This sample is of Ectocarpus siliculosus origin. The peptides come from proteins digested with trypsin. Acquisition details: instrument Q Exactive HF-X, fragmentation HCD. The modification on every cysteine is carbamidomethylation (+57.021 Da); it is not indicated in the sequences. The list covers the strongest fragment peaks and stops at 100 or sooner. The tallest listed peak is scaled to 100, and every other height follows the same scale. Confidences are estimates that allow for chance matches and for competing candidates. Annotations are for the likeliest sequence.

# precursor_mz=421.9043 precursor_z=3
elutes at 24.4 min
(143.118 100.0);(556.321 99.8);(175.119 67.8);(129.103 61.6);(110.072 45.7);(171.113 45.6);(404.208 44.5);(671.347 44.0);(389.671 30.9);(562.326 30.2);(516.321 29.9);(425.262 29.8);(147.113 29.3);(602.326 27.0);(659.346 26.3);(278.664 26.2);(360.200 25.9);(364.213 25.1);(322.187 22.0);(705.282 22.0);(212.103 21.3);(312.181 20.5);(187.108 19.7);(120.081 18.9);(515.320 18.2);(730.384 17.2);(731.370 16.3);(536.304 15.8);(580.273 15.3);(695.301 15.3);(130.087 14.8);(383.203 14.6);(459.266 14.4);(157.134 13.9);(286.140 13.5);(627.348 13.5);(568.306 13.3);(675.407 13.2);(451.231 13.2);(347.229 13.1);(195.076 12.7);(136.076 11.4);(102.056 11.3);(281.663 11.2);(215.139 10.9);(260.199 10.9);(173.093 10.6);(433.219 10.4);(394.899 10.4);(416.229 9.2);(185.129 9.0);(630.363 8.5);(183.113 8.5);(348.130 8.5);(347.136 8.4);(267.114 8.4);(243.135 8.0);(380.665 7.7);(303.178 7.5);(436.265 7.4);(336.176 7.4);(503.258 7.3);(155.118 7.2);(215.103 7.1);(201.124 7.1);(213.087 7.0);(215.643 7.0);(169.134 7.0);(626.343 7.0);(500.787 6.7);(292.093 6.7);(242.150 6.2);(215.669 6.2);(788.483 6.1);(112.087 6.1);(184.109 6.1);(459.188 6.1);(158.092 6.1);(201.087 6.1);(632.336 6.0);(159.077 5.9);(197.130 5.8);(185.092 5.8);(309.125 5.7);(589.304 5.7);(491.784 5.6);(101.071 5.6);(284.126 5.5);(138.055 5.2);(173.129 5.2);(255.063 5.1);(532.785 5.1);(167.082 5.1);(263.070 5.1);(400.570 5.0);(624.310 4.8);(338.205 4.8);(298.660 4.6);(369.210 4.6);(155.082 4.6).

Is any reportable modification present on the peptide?
Yes, the peptide bears oxidation on M4.

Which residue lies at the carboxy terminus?
Arginine, R.

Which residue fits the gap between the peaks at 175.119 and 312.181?
The spacing comes out at 137.062. That corresponds to histidine (H), residue mass 137.059.

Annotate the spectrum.
y1 (175.119), y2 (312.181), y3 (425.262), y4 (562.326), y4^2 (281.663), y5 (675.407), y5^2 (338.205), y6 (788.483), y8^2 (532.785), y9^2 (568.306), b5 (589.304), y1-NH3 (158.092), y8-CH4SO^2 (500.787), y9-CH4SO^2 (536.304), b2-NH3 (183.113), b4-NH3 (459.188), p-CH4SO^3 (400.570), p-NH3^3 (416.229), immonium E (102.056), immonium H (110.072), immonium R-NH3 (112.087)

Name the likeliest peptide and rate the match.
KAEM[Oxidation]ILHLHR
Reliability: confident, 99%
Other contenders: nothing close

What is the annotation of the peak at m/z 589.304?
You are looking at b5 at m/z 589.304, which corresponds to the first 5 residues (KAEMI), charge 1+.

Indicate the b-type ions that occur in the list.
b5.

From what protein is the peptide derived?
Ribulose bisphosphate carboxylase large chain (rbcL, D1J7D6), residues 289 to 298.

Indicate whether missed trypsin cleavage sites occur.
Missed cleavages: 1; C-terminal to K1.